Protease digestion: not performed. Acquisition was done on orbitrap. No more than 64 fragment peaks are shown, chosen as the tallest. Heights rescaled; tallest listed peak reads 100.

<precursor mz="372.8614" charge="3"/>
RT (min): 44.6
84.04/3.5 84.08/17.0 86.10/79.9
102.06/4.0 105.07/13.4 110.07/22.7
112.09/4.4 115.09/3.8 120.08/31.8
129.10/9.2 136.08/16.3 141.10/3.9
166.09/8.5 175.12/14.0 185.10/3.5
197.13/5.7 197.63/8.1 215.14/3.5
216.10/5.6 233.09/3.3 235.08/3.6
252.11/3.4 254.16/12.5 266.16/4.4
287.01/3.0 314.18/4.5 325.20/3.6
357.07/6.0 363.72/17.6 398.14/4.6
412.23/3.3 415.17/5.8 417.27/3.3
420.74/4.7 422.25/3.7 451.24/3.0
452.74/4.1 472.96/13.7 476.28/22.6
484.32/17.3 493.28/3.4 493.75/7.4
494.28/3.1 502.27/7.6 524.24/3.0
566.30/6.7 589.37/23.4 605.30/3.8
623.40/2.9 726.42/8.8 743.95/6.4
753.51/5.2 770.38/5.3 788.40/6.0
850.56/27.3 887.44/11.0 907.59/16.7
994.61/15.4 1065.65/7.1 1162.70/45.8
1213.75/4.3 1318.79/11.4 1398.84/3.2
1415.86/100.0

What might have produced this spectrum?
* SQIEEHKVF: 95%

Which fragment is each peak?
Imm-L/I: 86.10
Imm-F: 120.08
Imm-H: 110.07
Imm-K-NH3: 84.08
y1: 166.09
y6: 788.40
y3++: 197.13
b2: 216.10
y6-H2O: 770.38
Imm-E: 102.06
Imm-E-H2O: 84.04
y7++: 451.24
internal EEHK: 524.24

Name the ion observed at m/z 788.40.
The ion at m/z 788.40 is y6, corresponding to the last 6 residues (EEHKVF), charge 1+.

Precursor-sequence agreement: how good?
The error is +1.1 ppm, given a calculated m/z of 372.8610.